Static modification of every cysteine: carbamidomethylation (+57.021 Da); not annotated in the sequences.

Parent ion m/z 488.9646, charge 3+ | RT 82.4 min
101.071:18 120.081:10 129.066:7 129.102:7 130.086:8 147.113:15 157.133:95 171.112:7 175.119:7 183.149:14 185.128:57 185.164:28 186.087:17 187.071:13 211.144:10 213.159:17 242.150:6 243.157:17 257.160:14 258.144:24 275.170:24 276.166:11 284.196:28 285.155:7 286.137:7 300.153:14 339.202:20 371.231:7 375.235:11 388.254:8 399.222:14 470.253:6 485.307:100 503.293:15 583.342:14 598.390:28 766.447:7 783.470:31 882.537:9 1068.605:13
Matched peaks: 147.11 (y1+); 275.17 (y2+); 388.25 (y3+); 485.31 (y4+); 243.16 (y4++); 598.39 (y5+); 783.47 (y7+); 882.54 (y8+); 1068.61 (y10+); 185.13 (b2+); 284.20 (b3+); 583.34 (b6+); 129.10 (y1-H2O+); 130.09 (y1-NH3+); 257.16 (y2-H2O+); 258.14 (y2-NH3+); 371.23 (y3-NH3+); 766.45 (y7-NH3+); 157.13 (a2+); 171.11 (int(LG)); 183.15 (int(LP-CO)); 185.16 (int(IV-CO)); 186.09 (int(GQ)); 187.07 (int(GE)); 211.14 (int(LP)); 213.16 (int(IV)); 242.15 (int(QL)); 285.16 (int(VGQ)); 286.14 (int(GEV)); 300.15 (int(LGE)); 339.20 (int(QLP)); 399.22 (int(VLGE)); 101.07 (Imm-Q)
Candidates: {"AIVLGEVGQLPIQK": "firm, 99%"}
Modified residues: none
Elemental formula: C67H117N17O19
Calculated mass: 1463.8712 Da
Error: +0.5 ppm
Matched intensity: 91%
Source protein: Single-stranded DNA-binding protein (AXG93_1390s1230, A0A176W7U1)
Location: 112-125
Taxon: Marchantia polymorpha

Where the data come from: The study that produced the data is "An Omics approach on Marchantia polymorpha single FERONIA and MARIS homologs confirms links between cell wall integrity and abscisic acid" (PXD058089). Sample from Marchantia polymorpha. Recorded for this sample: run type: fraction series; material: thallus with rhizoids; pooled conditions: Tak-1, Tak-2, Mpfer-1, Mpmri-1; extract: strong cation exchange fractionation; fraction: SCX fraction 6. The enzyme used for digestion was trypsin. Instrument: Q Exactive Plus (fragmentation by HCD).